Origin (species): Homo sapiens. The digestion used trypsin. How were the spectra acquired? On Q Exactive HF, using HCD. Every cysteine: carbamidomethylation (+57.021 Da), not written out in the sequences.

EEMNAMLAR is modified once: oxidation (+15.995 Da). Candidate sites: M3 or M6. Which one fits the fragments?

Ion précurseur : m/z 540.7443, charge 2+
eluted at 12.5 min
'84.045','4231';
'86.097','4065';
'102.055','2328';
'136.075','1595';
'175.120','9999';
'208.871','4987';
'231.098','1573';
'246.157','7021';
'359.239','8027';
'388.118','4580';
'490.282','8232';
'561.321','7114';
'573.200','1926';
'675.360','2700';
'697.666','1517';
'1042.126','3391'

M3 accounts for y4 at 490.282, y5 at 561.321 and y6 at 675.360, which M6 cannot do. The peptide is EEM(+15.99)NAMLAR; the site is M3.

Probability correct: 99%
Peak identities: y1 at 175.120 | y2 at 246.157 | y3 at 359.239 | y4 at 490.282 | y5 at 561.321 | y6 at 675.360 | b3-H2O at 388.118 | b5-H2O at 573.200 | a1 at 102.055 | a2 at 231.098 | immonium E-H2O at 84.045 | immonium L/I at 86.097